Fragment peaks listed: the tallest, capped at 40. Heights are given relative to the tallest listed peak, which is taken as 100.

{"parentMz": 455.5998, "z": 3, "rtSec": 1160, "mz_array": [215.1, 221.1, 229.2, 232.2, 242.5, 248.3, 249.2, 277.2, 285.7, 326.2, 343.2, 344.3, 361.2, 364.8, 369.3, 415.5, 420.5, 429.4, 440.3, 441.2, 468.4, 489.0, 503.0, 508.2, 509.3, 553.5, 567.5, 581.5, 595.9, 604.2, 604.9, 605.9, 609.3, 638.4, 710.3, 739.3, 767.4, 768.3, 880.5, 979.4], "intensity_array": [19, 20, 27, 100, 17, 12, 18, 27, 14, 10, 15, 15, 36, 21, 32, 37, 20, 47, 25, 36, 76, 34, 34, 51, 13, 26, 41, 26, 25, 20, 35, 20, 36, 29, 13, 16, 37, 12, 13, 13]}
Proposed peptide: (+229.16)-RVIGTTFEGR
Reliability: confident
Mods: a TMT 6/10/11-plex tag on the N-terminus
Monoisotopic mass: 1363.7775 Da
Explained intensity: 53%
Bonds covered: 9 of 9
Protein match: Carboxypeptidase B (Cpb1, B2RS76)
Residues: 141-150
Stretches of unproven order: none
Interpreted peaks: y2-NH3 = 215.1 | y2 = 232.2 | y3-H2O = 343.2 | y3 = 361.2 | b6-H2O++ = 420.5 | b6++ = 429.4 | y8++ = 441.2 | b7++ = 503.0 | y4 = 508.2 | y4 M+1 = 509.3 | b8++ = 567.5 | b9++ = 595.9 | y5 = 609.3 | b4-NH3 = 638.4 | y6 = 710.3 | y7 = 767.4 | y7 M+1 = 768.3 | y8 = 880.5 | y9 = 979.4

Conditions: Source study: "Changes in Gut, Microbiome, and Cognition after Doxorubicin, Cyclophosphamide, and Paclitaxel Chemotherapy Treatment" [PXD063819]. Source organism: Mus musculus. Proteins were cut into peptides with trypsin. The data come from Orbitrap Eclipse. The fragment scans are low resolution (about ±0.5 m/z).